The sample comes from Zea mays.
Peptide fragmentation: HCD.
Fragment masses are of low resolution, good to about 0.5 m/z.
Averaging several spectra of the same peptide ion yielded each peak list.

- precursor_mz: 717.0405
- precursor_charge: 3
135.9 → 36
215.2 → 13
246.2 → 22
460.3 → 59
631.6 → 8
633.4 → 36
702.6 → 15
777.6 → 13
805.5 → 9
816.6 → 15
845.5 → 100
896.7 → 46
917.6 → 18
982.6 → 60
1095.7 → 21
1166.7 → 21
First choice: LPM[Oxidation]GIGALDVALHGAAADGIDR (confidence 0.90)
Theoretical neutral mass: 2148.0997 Da | Matched intensity: 70% | Bonds covered: 7 of 21 | Stretches of unproven order: L1-M3, G4-D9, G14-D18, G19-R22
Peak assignments: y4 460.3, y13 2+ 633.4, y9 845.5, y19 2+ 896.7, y10 982.6, y11 1095.7, y12 1166.7